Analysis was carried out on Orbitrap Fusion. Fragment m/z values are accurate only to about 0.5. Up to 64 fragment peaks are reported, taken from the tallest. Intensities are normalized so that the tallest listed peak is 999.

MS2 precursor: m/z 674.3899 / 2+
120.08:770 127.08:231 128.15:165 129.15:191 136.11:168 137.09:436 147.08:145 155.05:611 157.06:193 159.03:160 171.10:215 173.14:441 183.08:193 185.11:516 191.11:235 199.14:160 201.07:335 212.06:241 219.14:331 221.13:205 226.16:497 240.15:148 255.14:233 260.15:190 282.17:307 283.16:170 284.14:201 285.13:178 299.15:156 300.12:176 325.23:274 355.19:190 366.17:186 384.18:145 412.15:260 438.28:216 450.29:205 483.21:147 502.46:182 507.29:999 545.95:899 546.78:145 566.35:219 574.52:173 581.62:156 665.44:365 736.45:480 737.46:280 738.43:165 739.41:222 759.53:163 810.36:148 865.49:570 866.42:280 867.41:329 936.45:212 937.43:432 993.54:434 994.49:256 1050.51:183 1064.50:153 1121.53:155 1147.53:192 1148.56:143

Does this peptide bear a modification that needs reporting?
Modified: yes (a heavy SILAC label on K14).

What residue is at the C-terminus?
Lysine [K].

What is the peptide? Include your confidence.
VTGPGAEAVQIVAK[Label:13C(6)15N(2)], probability 0.99

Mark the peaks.
137.09	y1-18
155.05	y1
173.14	a2
183.08	b2-18
201.07	b2
226.16	y2
240.15	b3-18
325.23	y3
355.19	b4
384.18	a5
412.15	b5
438.28	y4
483.21	b6
545.95	y11^2
566.35	y5
574.52	y12^2
736.45	y7
737.46	y7 M+1
865.49	y8
866.42	y8 M+1
936.45	y9
993.54	y10
994.49	y10 M+1
1147.53	y12
1148.56	y12 M+1

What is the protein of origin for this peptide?
PHD finger protein 21A (PHF21A, Q96BD5), residues 186 to 199.

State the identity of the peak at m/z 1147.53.
mz=1147.53; ion=y12; description=the last 12 residues (GPGAEAVQIVAK), charge 1+

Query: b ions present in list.
b2, b4, b5 and b6.